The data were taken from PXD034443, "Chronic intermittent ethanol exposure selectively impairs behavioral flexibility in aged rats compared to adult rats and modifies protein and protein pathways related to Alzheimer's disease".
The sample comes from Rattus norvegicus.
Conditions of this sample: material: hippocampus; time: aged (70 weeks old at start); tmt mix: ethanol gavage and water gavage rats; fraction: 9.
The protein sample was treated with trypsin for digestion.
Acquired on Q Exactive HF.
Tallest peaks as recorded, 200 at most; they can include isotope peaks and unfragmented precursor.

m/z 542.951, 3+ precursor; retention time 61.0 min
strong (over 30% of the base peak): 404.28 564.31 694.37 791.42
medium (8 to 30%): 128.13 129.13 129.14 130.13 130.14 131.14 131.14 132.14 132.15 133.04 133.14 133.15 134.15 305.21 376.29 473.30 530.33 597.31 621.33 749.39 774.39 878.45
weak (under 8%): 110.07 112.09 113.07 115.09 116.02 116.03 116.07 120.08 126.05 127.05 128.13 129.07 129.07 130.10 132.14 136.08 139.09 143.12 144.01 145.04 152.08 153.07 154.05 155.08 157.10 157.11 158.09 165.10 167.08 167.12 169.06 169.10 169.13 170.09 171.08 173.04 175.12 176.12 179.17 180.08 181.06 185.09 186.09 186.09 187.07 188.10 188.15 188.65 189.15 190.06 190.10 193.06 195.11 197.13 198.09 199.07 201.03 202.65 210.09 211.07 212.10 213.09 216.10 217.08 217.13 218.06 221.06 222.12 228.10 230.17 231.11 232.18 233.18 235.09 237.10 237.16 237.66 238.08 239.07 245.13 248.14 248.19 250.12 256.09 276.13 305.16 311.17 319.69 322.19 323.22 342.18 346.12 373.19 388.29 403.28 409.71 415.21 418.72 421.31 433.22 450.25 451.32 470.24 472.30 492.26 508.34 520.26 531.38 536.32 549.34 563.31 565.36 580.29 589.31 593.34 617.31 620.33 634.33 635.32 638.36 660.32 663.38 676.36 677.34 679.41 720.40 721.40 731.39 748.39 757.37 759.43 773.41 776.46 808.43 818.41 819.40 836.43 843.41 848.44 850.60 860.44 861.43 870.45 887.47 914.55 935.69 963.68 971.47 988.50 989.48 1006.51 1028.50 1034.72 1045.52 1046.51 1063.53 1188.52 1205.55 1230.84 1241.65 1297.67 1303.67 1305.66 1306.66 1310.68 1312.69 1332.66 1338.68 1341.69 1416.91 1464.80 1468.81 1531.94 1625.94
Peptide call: [TMTpro]-VC[Carbamidomethyl]GQSPPFQFR
Certainty: 99%
PTMs: a TMTpro tag on the N-terminus and carbamidomethylation on C2; Formula: C67[13C]7H112N18[15N]2O19S; Theoretical neutral mass: 1625.8309 Da; Share of listed intensity explained: 78%; Backbone bonds with an ion: 10 of 10; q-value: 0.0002; Protein match: Calcium-binding and coiled-coil domain-containing protein 1 (Calcoco1, Q66HR5); Residues the ladder does not order: none
Fragment annotation: 112.09 is immonium R-NH3 | 120.08 is immonium F | 128.13 is tag reporter | 128.13 is tag reporter | 129.13 is tag reporter | 129.14 is tag reporter | 130.13 is tag reporter | 130.14 is tag reporter | 131.14 is tag reporter | 131.14 is tag reporter | 132.14 is tag reporter | 132.14 is tag reporter | 132.15 is tag reporter | 133.04 is immonium C(cam) | 133.14 is tag reporter | 133.15 is tag reporter | 134.15 is tag reporter | 157.10 is internal SP-CO | 157.11 is y1-H2O+ | 158.09 is y1-NH3+ | 167.08 is internal SP-H2O | 167.12 is internal PP-CO | 175.12 is y1+ | 176.12 is y1+ isotope | 185.09 is internal SP | 186.09 is internal GQ | 186.09 is internal SP isotope | 188.10 is internal QS-CO | 190.06 is internal C[Carbamidomethyl]G-CO | 195.11 is internal PP | 198.09 is internal QS-H2O | 216.10 is internal QS | 217.13 is internal PF-CO | 218.06 is internal C[Carbamidomethyl]G | 245.13 is internal PF | 248.14 is internal FQ-CO | 276.13 is internal FQ | 305.16 is y2-NH3+ | 305.21 is cleaved tag | 322.19 is y2+ | 342.18 is internal PPF | 346.12 is internal C[Carbamidomethyl]GQ | 373.19 is internal PFQ | 376.29 is a1+ | 404.28 is b1+ | 433.22 is y3-NH3+ | 450.25 is y3+ | 470.24 is internal PPFQ | 520.26 is internal PFQF | 536.32 is a2+ | 564.31 is b2+ | 580.29 is y4-NH3+ | 593.34 is a3+ | 597.31 is y4+ | 617.31 is internal PPFQF | 621.33 is b3+ | 677.34 is y5-NH3+ | 694.37 is y5+ | 721.40 is a4+ | 731.39 is b4-H2O+ | 749.39 is b4+ | 774.39 is y6-NH3+ | 791.42 is y6+ | 808.43 is a5+ | 818.41 is b5-H2O+ | 819.40 is b5-NH3+ | 836.43 is b5+ | 860.44 is y7-H2O+ | 861.43 is y7-NH3+ | 878.45 is y7+ | 988.50 is y8-H2O+ | 989.48 is y8-NH3+ | 1006.51 is y8+ | 1045.52 is y9-H2O+ | 1046.51 is y9-NH3+ | 1063.53 is y9+ | 1205.55 is y10-H2O+ | 1305.66 is b9+